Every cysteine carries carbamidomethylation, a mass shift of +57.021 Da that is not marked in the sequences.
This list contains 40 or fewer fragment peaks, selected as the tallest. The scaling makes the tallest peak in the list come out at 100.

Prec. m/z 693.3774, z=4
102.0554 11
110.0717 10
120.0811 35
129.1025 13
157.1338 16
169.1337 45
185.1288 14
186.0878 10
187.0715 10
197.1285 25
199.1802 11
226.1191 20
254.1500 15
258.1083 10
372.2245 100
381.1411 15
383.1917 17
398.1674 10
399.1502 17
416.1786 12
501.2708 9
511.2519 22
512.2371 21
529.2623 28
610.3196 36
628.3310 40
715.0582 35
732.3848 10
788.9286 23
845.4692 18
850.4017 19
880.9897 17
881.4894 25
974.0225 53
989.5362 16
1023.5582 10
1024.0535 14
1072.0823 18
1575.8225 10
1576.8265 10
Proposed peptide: QGTEIVPVGEALLENPKMELHIPQK (confidence 99%)
Mods: none; Molecular formula: C123H204N32O38S; Calculated mass: 2769.4735 Da; Explained intensity: 86%; Cleavages seen: 11 of 24; Precursor neutral mass: 2769.480 Da; Residues whose order the peaks leave open: Q1-G2, T3-E4, G9-E10, E14-I22, P23-K25
Explained peaks:
372.2245: y3
974.0225: y17++
169.1337: int(VP-CO)
628.3310: b6
610.3196: b6-H2O
715.0582: y19+++
529.2623: b5
881.4894: y15++ 13C
197.1285: int(VP)
788.9286: y13++
511.2519: b5-H2O
512.2371: b5-NH3
226.1191: int(PQ)
845.4692: y14++
1072.0823: y19++
399.1502: b4-NH3
383.1917: int(PVGE)
880.9897: y15++
157.1338: int(AL-CO)
254.1500: int(PVG)
1024.0535: y18++ 13C
185.1288: int(AL)
129.1025: y1-H2O
416.1786: b4
102.0554: E immonium
110.0717: H immonium
398.1674: b4-H2O
1023.5582: y18++
732.3848: y12++
187.0715: int(GE)
258.1083: int(GEA)
186.0878: b2
501.2708: a5

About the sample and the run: Species of origin: Homo sapiens. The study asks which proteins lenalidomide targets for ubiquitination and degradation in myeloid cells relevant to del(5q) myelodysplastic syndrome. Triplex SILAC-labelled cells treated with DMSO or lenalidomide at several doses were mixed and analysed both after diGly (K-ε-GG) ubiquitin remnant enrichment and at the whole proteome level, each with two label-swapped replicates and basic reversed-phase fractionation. Sample details: extract: whole proteome; method: triplex SILAC (light/medium/heavy), basic reversed-phase fractionation, Q Exactive; silac mix: light DMSO, medium lenalidomide 1 uM, heavy lenalidomide 10 uM; fraction: 10. Proteolysis was carried out with trypsin. Ion dissociation was performed by HCD.